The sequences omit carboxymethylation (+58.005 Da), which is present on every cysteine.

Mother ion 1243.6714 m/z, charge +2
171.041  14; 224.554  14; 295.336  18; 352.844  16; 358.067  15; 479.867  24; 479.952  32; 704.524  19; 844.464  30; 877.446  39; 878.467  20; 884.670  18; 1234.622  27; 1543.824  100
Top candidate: DGLLLFGQVPLVEIDGMALTQTR (prob. 60%)
Precursor neutral mass: 2485.328 Da
What each peak is: b8 at 844.46 | y8 at 877.45 | y11 at 1234.62 | y14 at 1543.82

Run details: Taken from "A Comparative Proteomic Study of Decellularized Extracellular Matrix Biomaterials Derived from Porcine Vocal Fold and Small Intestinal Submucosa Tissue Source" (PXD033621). The sample was prepared from Sus scrofa. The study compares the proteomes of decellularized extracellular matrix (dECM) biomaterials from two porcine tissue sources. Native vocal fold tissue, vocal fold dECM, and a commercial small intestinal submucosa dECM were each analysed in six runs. Experimental condition: material: vocal fold; treatment: decellularized. The protein sample was treated with trypsin for digestion. Instrument used: Orbitrap Fusion.